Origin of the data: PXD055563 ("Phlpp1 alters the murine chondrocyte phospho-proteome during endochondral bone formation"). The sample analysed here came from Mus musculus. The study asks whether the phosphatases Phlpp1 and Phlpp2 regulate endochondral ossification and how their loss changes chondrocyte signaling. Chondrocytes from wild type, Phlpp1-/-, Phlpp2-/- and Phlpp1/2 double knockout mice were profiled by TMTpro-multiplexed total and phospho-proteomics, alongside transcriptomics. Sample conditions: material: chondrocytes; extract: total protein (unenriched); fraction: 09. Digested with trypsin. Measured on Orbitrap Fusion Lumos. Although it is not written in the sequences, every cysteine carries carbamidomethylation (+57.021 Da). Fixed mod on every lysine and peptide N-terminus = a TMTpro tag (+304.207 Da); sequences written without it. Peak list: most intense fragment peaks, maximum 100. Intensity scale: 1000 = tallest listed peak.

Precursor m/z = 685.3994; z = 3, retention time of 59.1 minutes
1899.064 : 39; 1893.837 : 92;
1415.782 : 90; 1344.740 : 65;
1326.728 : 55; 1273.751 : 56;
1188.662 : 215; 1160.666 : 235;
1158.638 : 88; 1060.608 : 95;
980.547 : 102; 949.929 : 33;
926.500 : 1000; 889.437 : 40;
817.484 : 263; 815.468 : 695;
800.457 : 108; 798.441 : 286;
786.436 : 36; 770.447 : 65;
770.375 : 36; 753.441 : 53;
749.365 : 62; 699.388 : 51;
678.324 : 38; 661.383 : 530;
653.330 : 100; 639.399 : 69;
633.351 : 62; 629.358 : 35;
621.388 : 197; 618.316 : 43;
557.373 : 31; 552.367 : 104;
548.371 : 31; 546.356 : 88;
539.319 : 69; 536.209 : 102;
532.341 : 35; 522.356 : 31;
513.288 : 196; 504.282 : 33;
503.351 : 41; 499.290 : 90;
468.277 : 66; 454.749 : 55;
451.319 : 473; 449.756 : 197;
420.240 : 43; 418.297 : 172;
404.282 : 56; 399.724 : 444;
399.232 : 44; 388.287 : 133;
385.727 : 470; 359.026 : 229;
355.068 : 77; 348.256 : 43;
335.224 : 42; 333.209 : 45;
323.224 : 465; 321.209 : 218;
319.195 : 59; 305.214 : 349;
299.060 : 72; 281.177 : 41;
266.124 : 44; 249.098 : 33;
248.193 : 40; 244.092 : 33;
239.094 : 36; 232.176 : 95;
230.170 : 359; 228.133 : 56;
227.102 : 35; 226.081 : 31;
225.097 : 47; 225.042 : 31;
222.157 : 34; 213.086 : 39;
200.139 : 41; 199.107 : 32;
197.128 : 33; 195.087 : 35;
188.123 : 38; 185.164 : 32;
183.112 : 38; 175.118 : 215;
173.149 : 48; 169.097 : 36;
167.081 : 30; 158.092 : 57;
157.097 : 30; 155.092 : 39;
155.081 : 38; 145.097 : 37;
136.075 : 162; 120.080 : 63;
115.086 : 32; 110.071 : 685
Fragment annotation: 305.214 intact tag, 451.319 y1, 552.367 y2, 557.373 b2-17, 621.388 y3-18, 639.399 y3, 699.388 b10-18^2, 753.441 y4, 800.457 b4-17, 817.484 b4, 1060.608 b7, 1160.666 a8, 1188.662 b8, 1415.782 b10
Suggested sequence: RLQDVSGQLNSTK [probable]
Chemical formula: C75[13C]14H154N22[15N]4O28
Monoisotopic mass: 2053.1777 Da
Intensity explained: 19%
Cleavages seen: 7 of 12
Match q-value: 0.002
Species: Mus musculus
Neutral mass: 2053.176 Da
Residues whose order the peaks leave open: R1-D4, V5-G7